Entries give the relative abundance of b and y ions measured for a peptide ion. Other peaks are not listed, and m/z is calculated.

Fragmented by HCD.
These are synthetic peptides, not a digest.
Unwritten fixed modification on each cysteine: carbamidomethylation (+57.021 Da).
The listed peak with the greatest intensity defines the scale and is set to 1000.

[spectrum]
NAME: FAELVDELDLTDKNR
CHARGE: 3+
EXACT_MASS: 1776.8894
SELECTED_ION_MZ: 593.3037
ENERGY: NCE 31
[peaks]
219.113 Th / 1000 b2
659.336 Th / 853 y11++
609.802 Th / 774 y10++
861.442 Th / 601 y7
780.399 Th / 520 y13++
348.155 Th / 500 b3
715.878 Th / 491 y12++
633.331 Th / 448 y5
746.416 Th / 424 y6
1218.596 Th / 399 y10
417.257 Th / 335 y3
815.918 Th / 323 y14++
974.527 Th / 321 y8
552.288 Th / 263 y9++
532.284 Th / 211 y4
487.767 Th / 203 y8++
1103.569 Th / 151 y9
289.162 Th / 109 y2
1317.664 Th / 103 y11
461.239 Th / 98 b4
373.711 Th / 90 y6++
431.225 Th / 84 y7++
175.119 Th / 74 y1
317.169 Th / 23 y5++
560.308 Th / 16 b5
804.377 Th / 13 b7
675.335 Th / 7 b6
209.132 Th / 7 y3++
266.646 Th / 7 y4++
1430.749 Th / 6 y12

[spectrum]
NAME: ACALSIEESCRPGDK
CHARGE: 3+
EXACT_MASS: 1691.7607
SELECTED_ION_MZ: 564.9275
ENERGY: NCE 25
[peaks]
731.354 Th / 1000 y13++
695.835 Th / 330 y12++
639.284 Th / 319 b11++
639.293 Th / 319 y11++
232.075 Th / 193 b2
732.346 Th / 116 y6
303.112 Th / 86 b3
811.369 Th / 78 y14++
595.777 Th / 78 y10++
539.235 Th / 42 y9++
1077.463 Th / 37 y9
819.378 Th / 26 y7
416.214 Th / 25 y4
948.420 Th / 25 y8
147.113 Th / 18 y1
1277.561 Th / 13 b11
1277.579 Th / 13 y11
474.714 Th / 12 y8++
1190.547 Th / 6 y10
745.355 Th / 4 b7
572.315 Th / 4 y5

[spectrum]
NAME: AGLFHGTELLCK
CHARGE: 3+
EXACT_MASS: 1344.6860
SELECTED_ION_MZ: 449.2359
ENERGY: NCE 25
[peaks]
637.832 Th / 1000 y11++
609.321 Th / 283 y10++
552.779 Th / 262 y9++
479.245 Th / 225 y8++
820.423 Th / 141 y7
307.143 Th / 96 y2
420.228 Th / 91 y3
129.066 Th / 84 b2
533.312 Th / 69 y4
813.389 Th / 40 b8
957.482 Th / 35 y8
662.354 Th / 34 y5
147.113 Th / 28 y1
763.402 Th / 19 y6
267.159 Th / 16 y4++
242.150 Th / 15 b3
684.346 Th / 12 b7
926.473 Th / 11 b9
407.198 Th / 7 b8++
1104.551 Th / 5 y9
263.642 Th / 5 b5++
210.617 Th / 4 y3++
583.299 Th / 3 b6
526.277 Th / 3 b5
463.740 Th / 2 b9++
1039.557 Th / 2 b10
292.153 Th / 2 b6++
342.677 Th / 2 b7++
389.218 Th / 1 b4
331.681 Th / 1 y5++
410.715 Th / 1 y7++

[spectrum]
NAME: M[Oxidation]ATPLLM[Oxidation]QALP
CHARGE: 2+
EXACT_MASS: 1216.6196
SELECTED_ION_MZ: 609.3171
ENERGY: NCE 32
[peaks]
116.071 Th / 1000 y1
643.348 Th / 307 b6
219.080 Th / 306 b2
229.155 Th / 167 y2
320.127 Th / 164 b3
530.264 Th / 150 b5
989.479 Th / 138 b9
918.442 Th / 129 b8
790.384 Th / 105 b7

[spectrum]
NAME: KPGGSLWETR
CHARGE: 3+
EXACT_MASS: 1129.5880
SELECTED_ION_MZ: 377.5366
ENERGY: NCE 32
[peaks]
405.209 Th / 1000 y3
276.167 Th / 851 y2
591.289 Th / 498 y4
427.230 Th / 424 b5
540.314 Th / 415 b6
175.119 Th / 352 y1
226.155 Th / 75 b2
340.198 Th / 44 b4
726.393 Th / 32 b7
283.176 Th / 24 b3
296.148 Th / 18 y4++
905.448 Th / 12 y8
704.373 Th / 7 y5
855.436 Th / 4 b8
396.206 Th / 4 y6++
138.587 Th / 4 y2++
363.700 Th / 3 b7++

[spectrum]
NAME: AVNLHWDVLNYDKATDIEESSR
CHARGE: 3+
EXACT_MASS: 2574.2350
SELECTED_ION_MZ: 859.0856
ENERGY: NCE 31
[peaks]
936.427 Th / 1000 y8
285.156 Th / 966 b3
1007.464 Th / 860 y9
1020.979 Th / 619 y17++
1089.509 Th / 567 y18++
835.379 Th / 542 y7
720.352 Th / 539 y6
175.119 Th / 343 y1
935.473 Th / 336 b8
836.405 Th / 326 b7
568.283 Th / 320 y10++
171.113 Th / 302 b2
535.299 Th / 295 b5
1250.586 Th / 286 y11
928.452 Th / 275 b16++
607.268 Th / 267 y5
927.939 Th / 242 y16++
478.226 Th / 237 y4
1135.559 Th / 236 y10
820.415 Th / 204 b14++
764.350 Th / 184 y13++
870.939 Th / 167 b15++
870.426 Th / 164 y15++
1048.557 Th / 161 b9
820.892 Th / 158 y14++
1440.691 Th / 155 b12
707.328 Th / 151 y12++
1325.664 Th / 147 b11
349.183 Th / 146 y3
1203.072 Th / 138 y20++
1162.600 Th / 134 b10
398.240 Th / 131 b4
1413.649 Th / 121 y12

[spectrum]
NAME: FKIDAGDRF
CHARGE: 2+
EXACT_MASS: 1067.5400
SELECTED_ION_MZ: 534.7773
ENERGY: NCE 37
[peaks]
793.384 Th / 1000 y7
565.273 Th / 962 y5
680.300 Th / 821 y6
276.171 Th / 265 b2
322.187 Th / 248 y2
166.086 Th / 150 y1
389.255 Th / 140 b3
461.243 Th / 128 y8++
494.236 Th / 114 y4
921.479 Th / 40 y8
504.282 Th / 13 b4
437.214 Th / 13 y3
452.238 Th / 11 b8++

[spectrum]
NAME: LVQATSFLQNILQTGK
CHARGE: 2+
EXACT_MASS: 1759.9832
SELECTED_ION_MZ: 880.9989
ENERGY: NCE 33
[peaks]
341.218 Th / 1000 b3
546.325 Th / 759 y5
1349.742 Th / 738 y12
1014.594 Th / 667 y9
305.182 Th / 662 y3
433.241 Th / 662 y4
1248.695 Th / 648 y11
1420.779 Th / 604 y13
213.160 Th / 515 b2
773.452 Th / 512 y7
1161.663 Th / 419 y10
901.510 Th / 417 y8
204.134 Th / 299 y2
412.255 Th / 293 b4
147.113 Th / 208 y1
659.409 Th / 193 y6
513.303 Th / 142 b5
1548.838 Th / 129 y14

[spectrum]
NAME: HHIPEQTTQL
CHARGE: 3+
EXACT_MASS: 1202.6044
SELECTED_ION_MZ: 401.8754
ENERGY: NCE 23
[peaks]
132.102 Th / 1000 y1
371.685 Th / 814 b6++
422.209 Th / 702 b7++
388.209 Th / 684 b3
243.135 Th / 627 b4++
275.125 Th / 337 b2
742.363 Th / 335 b6
614.305 Th / 276 b5
472.733 Th / 231 b8++
536.762 Th / 196 b9++
843.411 Th / 168 b7

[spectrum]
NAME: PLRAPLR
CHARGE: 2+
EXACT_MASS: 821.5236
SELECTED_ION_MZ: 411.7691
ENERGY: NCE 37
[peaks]
175.119 Th / 1000 y1
456.293 Th / 402 y4
367.245 Th / 240 b3
438.282 Th / 228 b4
385.256 Th / 219 y3
211.144 Th / 179 b2
648.419 Th / 124 b6
268.171 Th / 109 b5++
306.701 Th / 104 y5++
219.645 Th / 101 b4++
612.394 Th / 88 y5
535.335 Th / 38 b5
363.243 Th / 32 y6++